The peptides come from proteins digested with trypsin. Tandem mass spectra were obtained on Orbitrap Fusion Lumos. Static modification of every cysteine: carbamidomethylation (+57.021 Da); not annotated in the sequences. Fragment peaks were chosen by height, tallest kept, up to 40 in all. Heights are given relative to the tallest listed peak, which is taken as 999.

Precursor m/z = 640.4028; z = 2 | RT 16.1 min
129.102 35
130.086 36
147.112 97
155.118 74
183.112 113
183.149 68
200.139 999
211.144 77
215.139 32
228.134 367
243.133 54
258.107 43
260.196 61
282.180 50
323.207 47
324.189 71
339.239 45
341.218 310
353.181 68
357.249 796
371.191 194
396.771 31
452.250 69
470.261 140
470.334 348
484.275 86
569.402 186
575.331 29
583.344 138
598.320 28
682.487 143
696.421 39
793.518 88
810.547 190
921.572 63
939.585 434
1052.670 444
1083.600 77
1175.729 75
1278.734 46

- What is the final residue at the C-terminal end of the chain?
  Lysine, K.

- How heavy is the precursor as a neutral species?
  Multiplying (m/z − 1.00728) by 2 gives a neutral mass of 1278.791 Da.

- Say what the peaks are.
  147.112 y1 +K
260.196 y2 +L
357.249 y3 +P
470.334 y4 +L
569.402 y5 +V
682.487 y6 +I
810.547 y7 +Q
939.585 y8 +E
1052.670 y9 +L
228.134 b2 +NL
341.218 b3 +L
470.261 b4 +E
598.320 b5 +Q
129.102 y1-H2O
130.086 y1-NH3
339.239 y3-H2O
793.518 y7-NH3
921.572 y8-H2O
323.207 b3-H2O
324.189 b3-NH3
452.250 b4-H2O
200.139 a2
183.149 int. LP-CO
211.144 int. LP
215.139 int. LE-CO
243.133 int. LE
258.107 int. EQ
353.181 int. LEQ-H2O
371.191 int. LEQ
484.275 int. LLEQ

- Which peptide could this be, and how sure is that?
  - NLLEQIVLPLK - 0.99

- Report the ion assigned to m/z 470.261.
  The ion observed at m/z 470.261 is b4. It represents the first 4 residues (NLLE), charge 1+.